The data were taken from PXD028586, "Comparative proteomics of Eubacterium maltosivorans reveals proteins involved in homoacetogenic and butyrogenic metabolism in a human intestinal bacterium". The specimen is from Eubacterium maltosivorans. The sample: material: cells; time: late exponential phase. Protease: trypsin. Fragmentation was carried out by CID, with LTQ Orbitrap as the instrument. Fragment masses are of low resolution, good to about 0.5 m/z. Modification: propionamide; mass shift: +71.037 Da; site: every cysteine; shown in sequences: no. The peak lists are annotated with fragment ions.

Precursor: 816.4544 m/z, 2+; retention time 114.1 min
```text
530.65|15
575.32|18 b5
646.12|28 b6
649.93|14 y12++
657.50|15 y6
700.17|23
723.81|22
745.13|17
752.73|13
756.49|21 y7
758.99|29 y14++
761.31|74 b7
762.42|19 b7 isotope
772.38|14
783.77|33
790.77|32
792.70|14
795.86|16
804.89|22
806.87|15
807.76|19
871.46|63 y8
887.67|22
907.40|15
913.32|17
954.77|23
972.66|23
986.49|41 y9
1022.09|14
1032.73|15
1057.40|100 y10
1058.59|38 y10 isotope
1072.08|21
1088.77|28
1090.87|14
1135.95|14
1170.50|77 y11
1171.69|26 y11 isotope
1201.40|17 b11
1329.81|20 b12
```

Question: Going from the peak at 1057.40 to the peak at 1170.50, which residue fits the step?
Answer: A gap of 113.10 fits leucine or isoleucine (L/I), residue mass 113.08.

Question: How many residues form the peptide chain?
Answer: Length: 15 residues.

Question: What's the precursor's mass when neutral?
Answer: The value is 1630.894 Da, the product of (m/z − 1.00728) and 2.

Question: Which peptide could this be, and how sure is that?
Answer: {"DAFKLADDVLLQGVK": "near certain, 99%"}

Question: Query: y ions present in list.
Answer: y6, y7, y8, y9, y10, y11, y12 and y14.

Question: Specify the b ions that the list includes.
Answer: b5, b6, b7, b11 and b12.

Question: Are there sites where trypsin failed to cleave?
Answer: The missed-cleavage count is 1, with no cut after K4.